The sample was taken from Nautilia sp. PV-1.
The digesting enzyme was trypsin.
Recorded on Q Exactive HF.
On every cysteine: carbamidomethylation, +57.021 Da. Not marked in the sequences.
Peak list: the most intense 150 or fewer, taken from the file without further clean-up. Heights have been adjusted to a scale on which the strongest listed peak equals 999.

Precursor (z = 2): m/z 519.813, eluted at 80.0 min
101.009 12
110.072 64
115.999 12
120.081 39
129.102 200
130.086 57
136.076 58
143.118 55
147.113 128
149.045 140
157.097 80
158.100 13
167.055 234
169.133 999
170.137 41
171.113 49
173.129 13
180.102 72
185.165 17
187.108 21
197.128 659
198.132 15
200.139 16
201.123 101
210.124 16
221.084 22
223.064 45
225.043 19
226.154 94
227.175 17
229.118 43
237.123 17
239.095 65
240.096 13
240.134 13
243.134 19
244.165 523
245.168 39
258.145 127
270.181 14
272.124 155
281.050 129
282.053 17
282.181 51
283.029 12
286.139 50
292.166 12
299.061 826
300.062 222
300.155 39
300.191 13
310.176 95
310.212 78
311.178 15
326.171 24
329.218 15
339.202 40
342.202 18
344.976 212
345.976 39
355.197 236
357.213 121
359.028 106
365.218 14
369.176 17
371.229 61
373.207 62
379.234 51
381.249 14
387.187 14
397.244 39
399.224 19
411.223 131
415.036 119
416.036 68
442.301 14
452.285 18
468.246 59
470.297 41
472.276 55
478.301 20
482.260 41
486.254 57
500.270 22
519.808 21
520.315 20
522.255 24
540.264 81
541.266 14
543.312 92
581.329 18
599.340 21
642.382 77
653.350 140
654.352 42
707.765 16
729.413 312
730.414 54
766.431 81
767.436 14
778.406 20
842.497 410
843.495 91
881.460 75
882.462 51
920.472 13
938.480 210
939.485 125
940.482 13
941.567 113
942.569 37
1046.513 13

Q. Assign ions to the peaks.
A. a(2) 169.13 | b(2) 197.13 | y(2) 244.17 | y(8) 842.50 | y(7) 729.41 | y(3)-H2O 355.20 | y(1)-H2O 129.10 | y(1) 147.11 | int. SVA 258.15 | int. SVAV 357.21 | y(9) 941.57 | int. IS 201.12 | y(2)-H2O 226.15 | y(5) 543.31 | y(8) M+1 843.50 | b(3) 310.21 | y(6) 642.38 | y(3) 373.21 | int. ISVA 371.23 | y(1)-NH3 130.09 | y(4) 472.28 | int. VA-CO 143.12 | y(7) M+1 730.41 | b(4)-H2O 379.23 | int. VIS-H2O 282.18 | int. VA 171.11 | int. VE 229.12 | a(2) M+1 170.14 | b(4) 397.24 | int. AVE 300.16 | y(2) M+1 245.17 | y(9) M+1 942.57 | int. VEP 326.17 | int. SV 187.11 | b(5)-H2O 478.30 | int. VAVE 399.22 | b(2) M+1 198.13 | int. VAV 270.18 | int. IS-CO 173.13 | int. SVA-H2O 240.13 | int. VIS 300.19

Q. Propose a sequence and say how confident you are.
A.
* PVISVAVEPK (almost certain)

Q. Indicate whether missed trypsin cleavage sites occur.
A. It has none.

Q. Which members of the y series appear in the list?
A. y1, y2, y3, y4, y5, y6, y7, y8 and y9.

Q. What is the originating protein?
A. Elongation factor G (fusA, B9L7K0, Nautilia profundicola), residues 407 to 416.

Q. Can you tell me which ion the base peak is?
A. The peak at m/z 169.133 is a(2): the first 2 residues (PV), charge 1+, minus CO.